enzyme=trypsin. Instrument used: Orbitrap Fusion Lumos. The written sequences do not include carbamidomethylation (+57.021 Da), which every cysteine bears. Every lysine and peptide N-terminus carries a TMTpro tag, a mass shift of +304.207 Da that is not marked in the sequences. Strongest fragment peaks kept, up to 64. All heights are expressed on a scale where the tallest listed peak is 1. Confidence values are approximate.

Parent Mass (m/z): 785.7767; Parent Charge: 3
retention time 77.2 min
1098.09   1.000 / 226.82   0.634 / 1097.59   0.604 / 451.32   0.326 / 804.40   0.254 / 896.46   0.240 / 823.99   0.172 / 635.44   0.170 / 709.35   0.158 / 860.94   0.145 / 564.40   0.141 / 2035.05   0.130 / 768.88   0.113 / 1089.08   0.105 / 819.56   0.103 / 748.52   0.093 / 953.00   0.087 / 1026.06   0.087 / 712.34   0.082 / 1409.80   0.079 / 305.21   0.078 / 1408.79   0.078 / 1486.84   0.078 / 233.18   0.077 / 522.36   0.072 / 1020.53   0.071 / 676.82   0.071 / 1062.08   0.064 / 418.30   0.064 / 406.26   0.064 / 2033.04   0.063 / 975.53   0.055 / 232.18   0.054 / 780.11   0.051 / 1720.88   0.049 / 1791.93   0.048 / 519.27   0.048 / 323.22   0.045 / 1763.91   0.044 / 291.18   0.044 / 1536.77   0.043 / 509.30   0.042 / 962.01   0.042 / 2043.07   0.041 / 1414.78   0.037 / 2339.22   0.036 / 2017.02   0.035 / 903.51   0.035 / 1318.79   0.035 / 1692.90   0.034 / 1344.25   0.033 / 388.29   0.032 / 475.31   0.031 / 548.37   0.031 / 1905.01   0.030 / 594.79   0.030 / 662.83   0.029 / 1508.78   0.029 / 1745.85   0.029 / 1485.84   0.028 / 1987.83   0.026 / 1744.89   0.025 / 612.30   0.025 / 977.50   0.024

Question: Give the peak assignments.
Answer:
mz,ion
305.21,cleaved tag
406.26,b1
451.32,y1
509.30,a2
519.27,b7++
564.40,y2
612.30,b9++
635.44,y3
676.82,b10++
709.35,b4
712.34,b11++
748.52,y4
768.88,b12++
804.40,b13++
819.56,y5
823.99,y13++
860.94,b14++
896.46,b15++
953.00,b16++
975.53,y16++
1318.79,y10
1536.77,b12
1692.90,a14
1720.88,b14
1763.91,a15
1791.93,b15
1905.01,b16

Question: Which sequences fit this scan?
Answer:
1) TMGDATRGEEAIALALK, probability 99%

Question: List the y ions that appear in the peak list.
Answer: y1, y2, y3, y4, y5, y10, y13 and y16.

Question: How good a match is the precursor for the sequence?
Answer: By calculation the m/z is 785.7781, which means an error of -1.8 ppm.

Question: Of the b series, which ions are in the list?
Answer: b1, b4, b7, b9, b10, b11, b12, b13, b14, b15 and b16.